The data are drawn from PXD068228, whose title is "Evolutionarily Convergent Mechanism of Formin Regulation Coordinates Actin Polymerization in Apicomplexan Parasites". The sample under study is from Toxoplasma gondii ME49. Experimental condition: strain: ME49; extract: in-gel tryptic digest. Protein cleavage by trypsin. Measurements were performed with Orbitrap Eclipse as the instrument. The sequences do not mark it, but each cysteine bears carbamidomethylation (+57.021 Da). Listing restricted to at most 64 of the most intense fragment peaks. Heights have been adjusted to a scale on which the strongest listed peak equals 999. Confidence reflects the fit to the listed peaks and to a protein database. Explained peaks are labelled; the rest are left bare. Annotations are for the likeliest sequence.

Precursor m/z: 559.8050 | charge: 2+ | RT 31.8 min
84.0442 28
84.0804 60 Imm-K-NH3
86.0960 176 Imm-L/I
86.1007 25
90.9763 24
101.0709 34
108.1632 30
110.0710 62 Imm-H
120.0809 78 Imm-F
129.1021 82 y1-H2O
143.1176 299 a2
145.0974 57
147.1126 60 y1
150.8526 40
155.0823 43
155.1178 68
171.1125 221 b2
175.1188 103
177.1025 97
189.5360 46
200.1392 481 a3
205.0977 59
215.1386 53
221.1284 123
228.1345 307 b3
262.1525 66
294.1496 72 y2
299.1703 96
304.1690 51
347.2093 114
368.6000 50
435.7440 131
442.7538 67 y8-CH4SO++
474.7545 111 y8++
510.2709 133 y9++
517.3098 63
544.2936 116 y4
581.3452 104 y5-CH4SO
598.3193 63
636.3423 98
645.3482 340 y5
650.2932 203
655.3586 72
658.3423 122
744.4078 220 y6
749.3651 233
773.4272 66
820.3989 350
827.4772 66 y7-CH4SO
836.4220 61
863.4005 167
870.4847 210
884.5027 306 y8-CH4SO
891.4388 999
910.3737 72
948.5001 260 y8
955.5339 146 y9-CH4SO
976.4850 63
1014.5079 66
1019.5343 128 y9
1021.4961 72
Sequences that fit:
  VAGFVTHLM(ox)K [secure, 99%]
Modified residues: oxidation on M9
Formula: C51H83N13O13S
Cleavages seen: 8 of 9
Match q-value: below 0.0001
Source protein: Ribosomal protein RPS17 (RPS17, A0A125YWE8)
Residues: 50-59